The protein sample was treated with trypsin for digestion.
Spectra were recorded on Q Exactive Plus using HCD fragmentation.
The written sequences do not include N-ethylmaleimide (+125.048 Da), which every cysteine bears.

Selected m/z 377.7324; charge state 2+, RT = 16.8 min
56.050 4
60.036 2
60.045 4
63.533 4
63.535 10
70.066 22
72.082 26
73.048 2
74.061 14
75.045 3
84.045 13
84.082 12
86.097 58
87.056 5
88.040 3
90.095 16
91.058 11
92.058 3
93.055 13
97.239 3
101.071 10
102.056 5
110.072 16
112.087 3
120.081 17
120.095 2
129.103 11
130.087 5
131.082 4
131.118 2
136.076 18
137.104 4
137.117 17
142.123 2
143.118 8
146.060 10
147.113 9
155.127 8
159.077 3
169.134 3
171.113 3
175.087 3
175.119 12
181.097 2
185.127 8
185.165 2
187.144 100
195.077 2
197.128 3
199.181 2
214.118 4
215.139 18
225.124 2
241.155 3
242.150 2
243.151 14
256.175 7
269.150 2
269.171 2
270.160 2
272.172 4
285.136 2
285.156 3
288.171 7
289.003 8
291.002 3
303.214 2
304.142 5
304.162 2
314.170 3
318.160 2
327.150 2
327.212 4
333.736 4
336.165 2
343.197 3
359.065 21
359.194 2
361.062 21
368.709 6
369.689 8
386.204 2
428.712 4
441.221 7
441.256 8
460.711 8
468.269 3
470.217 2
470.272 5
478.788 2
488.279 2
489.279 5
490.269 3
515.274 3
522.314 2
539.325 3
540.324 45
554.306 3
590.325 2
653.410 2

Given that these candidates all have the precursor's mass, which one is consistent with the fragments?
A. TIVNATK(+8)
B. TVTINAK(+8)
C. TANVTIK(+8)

A, namely TIVNATK(+8). Matched b and y ions per candidate: 7 for A, 3 for B and 4 for C.

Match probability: 0.99
Peak annotations:
m/z 155.127: y1
m/z 256.175: y2
m/z 327.212: y3
m/z 441.256: y4
m/z 540.324: y5
m/z 653.410: y6
m/z 215.139: b2
m/z 137.117: y1-H2O
m/z 522.314: y5-H2O
m/z 197.128: b2-H2O
m/z 74.061: a1
m/z 187.144: a2
m/z 285.156: int. VNA
m/z 386.204: int. VNAT
m/z 72.082: imm V
m/z 86.097: imm L/I
m/z 87.056: imm N